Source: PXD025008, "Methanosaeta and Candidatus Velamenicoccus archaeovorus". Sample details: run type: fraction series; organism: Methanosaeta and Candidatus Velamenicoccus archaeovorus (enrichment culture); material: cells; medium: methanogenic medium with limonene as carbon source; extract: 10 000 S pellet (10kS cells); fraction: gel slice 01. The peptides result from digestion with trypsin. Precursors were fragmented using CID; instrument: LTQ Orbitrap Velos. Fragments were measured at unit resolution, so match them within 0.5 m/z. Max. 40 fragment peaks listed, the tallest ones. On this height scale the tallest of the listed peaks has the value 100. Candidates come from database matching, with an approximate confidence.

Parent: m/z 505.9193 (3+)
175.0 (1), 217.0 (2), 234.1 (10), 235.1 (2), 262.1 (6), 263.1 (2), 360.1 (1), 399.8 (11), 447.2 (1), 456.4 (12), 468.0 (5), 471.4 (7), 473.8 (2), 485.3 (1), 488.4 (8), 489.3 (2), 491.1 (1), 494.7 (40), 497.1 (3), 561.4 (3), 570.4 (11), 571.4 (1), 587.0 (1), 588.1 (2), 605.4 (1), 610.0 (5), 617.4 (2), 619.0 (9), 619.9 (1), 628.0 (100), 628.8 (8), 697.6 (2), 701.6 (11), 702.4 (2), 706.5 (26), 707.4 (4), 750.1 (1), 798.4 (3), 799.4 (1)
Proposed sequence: NFDEVIGQDHITK
Certainty: 0.90
Modified residues: none
Intensity explained: 59%
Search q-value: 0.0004
Order not fixed by the main ion series: E4-V5, G7-K13
Peak annotations:
| m/z | ion |
|---|---|
| 798.4 | y7 |
| 399.8 | y7++ |
| 456.4 | y8++ |
| 570.4 | y10++ |
| 628.0 | y11++ |
| 701.6 | y12++ |
| 468.0 | y12+++ |
| 262.1 | b2 |
| 561.4 | y10-H2O++ |
| 619.0 | y11-H2O++ |
| 588.1 | b5-NH3 |
| 234.1 | a2 |
| 799.4 | y7 isotope |